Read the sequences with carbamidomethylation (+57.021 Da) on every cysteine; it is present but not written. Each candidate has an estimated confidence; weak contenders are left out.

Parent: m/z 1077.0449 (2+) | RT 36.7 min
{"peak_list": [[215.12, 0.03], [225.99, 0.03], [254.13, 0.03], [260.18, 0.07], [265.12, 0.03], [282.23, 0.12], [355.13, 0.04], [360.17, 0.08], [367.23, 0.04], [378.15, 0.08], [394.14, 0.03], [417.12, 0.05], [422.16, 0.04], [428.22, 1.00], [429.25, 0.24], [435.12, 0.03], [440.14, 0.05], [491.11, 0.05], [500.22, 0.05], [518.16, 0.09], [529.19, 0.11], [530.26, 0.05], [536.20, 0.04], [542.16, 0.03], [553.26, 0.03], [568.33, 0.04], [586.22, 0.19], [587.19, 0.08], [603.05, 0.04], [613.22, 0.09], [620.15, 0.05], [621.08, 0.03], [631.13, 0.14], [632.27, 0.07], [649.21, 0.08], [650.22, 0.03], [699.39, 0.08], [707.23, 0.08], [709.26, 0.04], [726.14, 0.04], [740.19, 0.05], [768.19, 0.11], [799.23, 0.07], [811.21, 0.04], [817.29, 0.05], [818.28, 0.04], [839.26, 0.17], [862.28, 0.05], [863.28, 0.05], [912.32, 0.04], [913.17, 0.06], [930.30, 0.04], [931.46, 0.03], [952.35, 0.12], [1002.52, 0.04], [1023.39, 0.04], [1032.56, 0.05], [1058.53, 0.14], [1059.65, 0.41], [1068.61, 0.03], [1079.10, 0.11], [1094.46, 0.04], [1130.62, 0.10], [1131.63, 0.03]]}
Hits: {"LIDCEHAIAAGPVVSPQGYR": "90%"}
Elemental formula: C94H149N27O29S | Monoisotopic mass: 2152.0735 Da | Bond coverage: 9 of 19 | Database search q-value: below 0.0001 | Source protein: Probable xanthine dehydrogenase subunit D (pucD, O32144) | Location: 615-634 | Species: Bacillus subtilis
Ions assigned: {"1059.65": "y10", "839.26": "b7", "631.13": "b5", "952.35": "b8", "768.19": "b6", "1130.62": "y11", "613.22": "b5-H2O", "378.15": "y3-NH3", "707.23": "y6", "632.27": "b5 M+1", "740.19": "a6", "620.15": "y5", "1002.52": "y9", "1023.39": "b9", "1094.46": "b10", "811.21": "a7", "1131.63": "y11 M+1"}

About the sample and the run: Biological source: Bacillus subtilis subsp. subtilis NCIB 3610 = ATCC 6051 = DSM 10. The sample: strain: NCIB 3610; material: pellicle biofilm cells; time: 28 h. Cleavage enzyme: trypsin. Fragmented using HCD. Fragment masses are of low resolution, good to about 0.5 m/z.